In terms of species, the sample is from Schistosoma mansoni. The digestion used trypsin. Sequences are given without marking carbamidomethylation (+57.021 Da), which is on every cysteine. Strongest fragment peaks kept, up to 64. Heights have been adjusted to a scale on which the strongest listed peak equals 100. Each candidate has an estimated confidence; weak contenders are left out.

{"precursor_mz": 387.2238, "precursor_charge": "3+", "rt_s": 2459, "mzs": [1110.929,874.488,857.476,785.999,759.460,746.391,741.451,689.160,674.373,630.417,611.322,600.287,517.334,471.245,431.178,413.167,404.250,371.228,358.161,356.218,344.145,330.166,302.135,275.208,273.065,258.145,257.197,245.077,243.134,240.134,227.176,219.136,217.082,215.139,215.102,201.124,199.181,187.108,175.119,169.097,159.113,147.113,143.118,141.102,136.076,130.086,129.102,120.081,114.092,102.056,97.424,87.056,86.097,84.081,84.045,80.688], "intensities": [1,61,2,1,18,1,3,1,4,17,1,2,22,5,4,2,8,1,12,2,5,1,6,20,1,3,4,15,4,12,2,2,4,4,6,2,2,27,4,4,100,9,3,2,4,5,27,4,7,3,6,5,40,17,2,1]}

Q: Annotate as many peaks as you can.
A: 84.045 imm. E-18, 84.081 imm. K-17, 86.097 imm. L/I, 102.056 imm. E, 129.102 y1-18, 130.086 y1-17, 147.113 y1, 159.113 a2, 169.097 b2-18, 187.108 b2, 199.181 int IL-28, 215.102 int VD, 215.139 int EI-28, 217.082 int DE-28, 227.176 int IL, 240.134 int EK-18, 243.134 int EI, 245.077 int DE, 257.197 y2-18, 258.145 int EK, 275.208 y2, 302.135 int SVD, 344.145 int VDE, 356.218 int EIL, 358.161 int DEI, 371.228 y6-18^2+, 404.250 y3, 431.178 int SVDE, 471.245 int DEIL, 517.334 y4, 630.417 y5, 741.451 y6-18, 759.460 y6, 874.488 y7

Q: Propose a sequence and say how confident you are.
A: VSVDEILEKK (secure, 99%)

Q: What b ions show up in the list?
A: b2.

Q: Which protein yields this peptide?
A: Dolichyl-diphosphooligosaccharide-proteinglycos yl transferase-related (G4VH66), residues 30 to 39.